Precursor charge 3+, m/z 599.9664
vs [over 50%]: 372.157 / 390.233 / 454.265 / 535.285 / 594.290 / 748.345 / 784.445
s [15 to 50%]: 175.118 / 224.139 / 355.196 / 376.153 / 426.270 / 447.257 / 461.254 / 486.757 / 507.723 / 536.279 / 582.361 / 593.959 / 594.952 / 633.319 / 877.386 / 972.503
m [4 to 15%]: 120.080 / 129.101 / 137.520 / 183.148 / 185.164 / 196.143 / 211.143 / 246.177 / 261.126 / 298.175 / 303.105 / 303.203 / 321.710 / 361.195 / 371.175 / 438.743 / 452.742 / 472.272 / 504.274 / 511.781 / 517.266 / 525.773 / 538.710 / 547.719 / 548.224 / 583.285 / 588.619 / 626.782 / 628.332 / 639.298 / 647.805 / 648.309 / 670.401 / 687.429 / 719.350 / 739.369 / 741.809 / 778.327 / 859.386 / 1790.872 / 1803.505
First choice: GFRPVLNHEDETVER, 0.99
Modified residues: none
Elemental formula: C77H120N24O26
Calculated mass: 1796.8806 Da
Error: -1.8 ppm
Share of listed intensity explained: 38%
Cleavages seen: 8 of 14
Protein: histone acetyltransferase (pcaf-1, Q9N3S7)
Organism: Caenorhabditis elegans
Order not shown by the fragments: G1-R3, P4-L6, T12-E14
Peak identities: 120.08 immonium F | 175.12 y1 | 361.20 b3 | 452.74 b8-NH3²⁺ | 461.25 b8²⁺ | 504.27 y4 | 507.72 y8²⁺ | 517.27 b9-NH3²⁺ | 525.77 b9²⁺ | 583.29 b10²⁺ | 593.96 p-H2O³⁺ | 594.29 p-NH3³⁺ | 633.32 y5 | 639.30 b11-NH3²⁺ | 647.81 b11²⁺ | 648.31 b11²⁺ iso1 | 670.40 b6 | 719.35 y12²⁺ | 748.35 y6 | 784.45 b7 | 859.39 y7-H2O | 877.39 y7

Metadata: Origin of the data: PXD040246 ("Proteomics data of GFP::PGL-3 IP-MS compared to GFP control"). Taxonomy: Caenorhabditis elegans. Recorded for this sample: material: embryos; treatment: heat stress (26 °C); extract: GFP-Trap immunoprecipitation. Peptides were generated by digestion with trypsin. Spectra were acquired by HCD fragmentation; the instrument was Orbitrap Exploris 480.